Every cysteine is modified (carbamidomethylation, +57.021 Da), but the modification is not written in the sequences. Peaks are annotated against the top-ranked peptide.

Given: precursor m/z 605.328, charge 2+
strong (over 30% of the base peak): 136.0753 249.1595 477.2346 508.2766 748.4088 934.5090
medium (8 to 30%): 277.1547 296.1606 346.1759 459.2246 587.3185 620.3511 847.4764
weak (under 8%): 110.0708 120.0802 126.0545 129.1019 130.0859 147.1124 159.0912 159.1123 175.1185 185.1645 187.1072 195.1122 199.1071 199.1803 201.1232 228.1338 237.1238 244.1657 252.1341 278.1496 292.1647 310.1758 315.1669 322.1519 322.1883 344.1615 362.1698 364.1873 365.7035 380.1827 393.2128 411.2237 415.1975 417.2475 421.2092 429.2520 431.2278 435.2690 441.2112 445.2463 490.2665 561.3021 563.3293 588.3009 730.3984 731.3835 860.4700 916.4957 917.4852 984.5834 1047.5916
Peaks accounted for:
477.2346	y5
277.1547	b2
620.3511	b5
847.4764	b7
934.5090	b8
459.2246	y5-H2O
916.4957	b8-H2O
917.4852	b8-NH3
249.1595	a2
228.1338	LN internal
315.1669	LNS internal
120.0802	immonium F
136.0753	immonium Y
Hits: {"YIPFVLNSTGV": "95%"}
Elemental formula: C58H88N12O16 | Calculated mass: 1208.6441 Da | Intensity explained: 54% | Cleavages seen: 5 of 10 | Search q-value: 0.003 | Source protein: Usherin (USH2A, O75445) | Location: 3211-3221 | Taxon: Homo sapiens | Precursor neutral mass: 1208.641 Da | Cleavage: one end was not made by the enzyme

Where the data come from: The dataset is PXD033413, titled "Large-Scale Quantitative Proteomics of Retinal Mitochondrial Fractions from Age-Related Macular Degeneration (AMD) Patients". The biological source of the sample is Homo sapiens. The sample: material: retinal pigment epithelium, organelle-enriched fraction; clinical group: early AMD (Minnesota Grading System stage 2). The proteins were cleaved with trypsin. Acquisition instrument: Orbitrap Fusion Lumos.